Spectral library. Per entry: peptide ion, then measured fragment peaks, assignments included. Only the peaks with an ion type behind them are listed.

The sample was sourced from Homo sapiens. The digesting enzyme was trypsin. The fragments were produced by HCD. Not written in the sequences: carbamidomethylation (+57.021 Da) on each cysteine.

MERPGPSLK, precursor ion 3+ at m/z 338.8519
(129.102,91)(y1-H2O) (130.086,100)(y1-NH3) (147.113,100)(y1) (222.645,11)(y4++) (233.096,9)(a2) (242.114,5)(internal GPS) (260.197,25)(y2) (299.682,8)(y6++) (347.229,15)(y3) (377.732,25)(y7++)
(417.191,11)(b3) (433.249,23)(y8-H2O++) (440.225,26)(internal ERPG) (442.254,63)(y8++) (444.281,14)(y4) (501.303,10)(y5) (543.271,8)(a5) (571.266,21)(b5) (598.357,27)(y6)
Assignment confidence: almost certain, 99%

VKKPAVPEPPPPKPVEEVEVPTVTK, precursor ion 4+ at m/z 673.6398
(129.102,85)(y1-H2O) (147.112,26)(y1) (248.159,26)(y2) (268.165,20)(internal PAV) (323.205,16)(internal PPK) (324.153,15)(internal PEP) (347.228,11)(y3) (360.741,16)(b7++) (396.257,16)(internal KPAV) (420.260,12)(internal PPPK)
(524.353,17)(b5) (545.326,69)(y5) (582.656,17)(y16+++) (615.009,37)(y17+++) (623.420,35)(b6) (644.395,16)(y6) (773.437,17)(y7) (776.429,15)(y14++) (824.957,100)(y15++) (849.513,35)(b8)
(873.482,53)(y16++) (922.010,63)(y17++) (1159.633,12)(y22-H2O++) (1326.708,19)(y12)
Assignment confidence: almost certain, 99%

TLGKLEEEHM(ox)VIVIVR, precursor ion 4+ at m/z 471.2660
(110.071,8)(H immonium) (175.118,19)(y1) (185.164,6)(internal VI-CO) (186.123,22)(internal GK) (187.143,100)(a2) (213.159,6)(internal VI) (215.138,16)(b2) (257.160,7)(y2-NH3) (274.186,19)(y2) (299.207,6)(internal LGK)
(387.270,47)(y3) (395.524,5)(b10+++) (486.338,70)(y4) (491.793,4)(y8++) (519.267,9)(b9++) (556.641,16)(y14+++) (556.975,23)(y14+++ 13C) (592.783,22)(b10++) (599.421,31)(y5) (620.840,5)(y10++)
(642.315,12)(b11++) (642.817,12)(b11++ 13C) (653.362,7)(y11-CH4SO++) (676.354,5)(y11-H2O++) (676.853,5)(y11-H2O++ 13C) (685.359,12)(y11++) (698.490,21)(y6) (709.901,18)(y12-CH4SO++) (741.901,22)(y12++) (742.401,25)(y12++ 13C)
(781.525,12)(y7-CH4SO) (845.523,6)(y7)
Assignment confidence: almost certain, 99%